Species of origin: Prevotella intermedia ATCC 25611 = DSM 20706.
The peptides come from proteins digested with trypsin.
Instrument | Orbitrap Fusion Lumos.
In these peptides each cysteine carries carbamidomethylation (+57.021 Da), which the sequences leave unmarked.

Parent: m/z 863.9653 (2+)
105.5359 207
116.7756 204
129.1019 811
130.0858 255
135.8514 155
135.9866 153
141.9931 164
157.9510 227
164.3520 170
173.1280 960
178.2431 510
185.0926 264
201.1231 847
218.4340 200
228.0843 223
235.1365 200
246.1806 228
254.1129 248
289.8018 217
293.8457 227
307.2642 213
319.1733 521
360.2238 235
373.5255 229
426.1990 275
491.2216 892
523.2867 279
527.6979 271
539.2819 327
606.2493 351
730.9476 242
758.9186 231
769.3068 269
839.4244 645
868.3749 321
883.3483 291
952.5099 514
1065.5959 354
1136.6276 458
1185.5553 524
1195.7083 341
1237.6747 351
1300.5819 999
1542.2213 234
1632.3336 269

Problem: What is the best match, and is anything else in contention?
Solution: TVTTSTAIITQSYNVK, 0.99

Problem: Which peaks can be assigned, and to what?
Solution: 129.1019 y1-H2O+, 130.0858 y1-NH3+, 173.1280 a2+, 201.1231 b2+, 246.1806 y2+, 360.2238 y3+, 523.2867 y4+, 839.4244 y7+, 952.5099 y8+, 1065.5959 y9+, 1136.6276 y10+, 1237.6747 y11+

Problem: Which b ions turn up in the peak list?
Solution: b2.

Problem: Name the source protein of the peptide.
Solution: Putative auto-transporter adhesin head GIN domain-containing protein (D2S45_05455, A0A424Z8C9), residues 32 to 47 (shared; other genes: 10).